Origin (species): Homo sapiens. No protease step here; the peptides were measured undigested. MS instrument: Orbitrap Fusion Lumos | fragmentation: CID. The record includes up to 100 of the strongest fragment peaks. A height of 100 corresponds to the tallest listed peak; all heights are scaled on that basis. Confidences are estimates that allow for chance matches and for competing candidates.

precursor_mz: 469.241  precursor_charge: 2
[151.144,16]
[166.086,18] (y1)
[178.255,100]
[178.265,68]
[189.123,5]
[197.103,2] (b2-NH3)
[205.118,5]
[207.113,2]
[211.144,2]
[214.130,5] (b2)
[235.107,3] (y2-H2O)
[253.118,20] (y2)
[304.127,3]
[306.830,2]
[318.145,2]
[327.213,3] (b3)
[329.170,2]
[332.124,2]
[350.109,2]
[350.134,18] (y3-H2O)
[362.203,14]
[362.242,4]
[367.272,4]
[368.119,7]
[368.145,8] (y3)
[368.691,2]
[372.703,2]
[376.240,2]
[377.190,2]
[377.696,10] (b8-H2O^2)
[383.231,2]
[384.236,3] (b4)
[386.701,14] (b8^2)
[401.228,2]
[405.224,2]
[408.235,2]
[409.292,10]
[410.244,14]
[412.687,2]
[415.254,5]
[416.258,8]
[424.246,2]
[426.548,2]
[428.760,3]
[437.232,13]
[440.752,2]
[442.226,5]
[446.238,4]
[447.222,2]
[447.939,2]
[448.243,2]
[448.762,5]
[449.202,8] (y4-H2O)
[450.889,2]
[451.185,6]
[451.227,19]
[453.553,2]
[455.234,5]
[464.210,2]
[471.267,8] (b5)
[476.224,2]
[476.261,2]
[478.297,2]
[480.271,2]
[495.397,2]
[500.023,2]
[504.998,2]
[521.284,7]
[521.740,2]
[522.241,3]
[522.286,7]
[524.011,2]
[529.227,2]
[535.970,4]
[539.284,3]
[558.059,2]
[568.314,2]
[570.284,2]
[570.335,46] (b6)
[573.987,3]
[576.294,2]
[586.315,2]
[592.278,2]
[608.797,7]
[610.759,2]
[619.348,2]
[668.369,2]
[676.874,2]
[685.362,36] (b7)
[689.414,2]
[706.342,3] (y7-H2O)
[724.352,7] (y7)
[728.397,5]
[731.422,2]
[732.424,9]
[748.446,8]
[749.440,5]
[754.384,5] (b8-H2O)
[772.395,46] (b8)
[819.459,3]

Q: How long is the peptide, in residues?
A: Residue count: 9.

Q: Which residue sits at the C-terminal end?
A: Residue: phenylalanine (F).

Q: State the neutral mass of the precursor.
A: 936.467 Da, obtained as 2 × (m/z − 1.00728).

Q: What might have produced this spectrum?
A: GRLGSVDSF (confidence 0.99)

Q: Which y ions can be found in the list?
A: y1, y2, y3 and y7.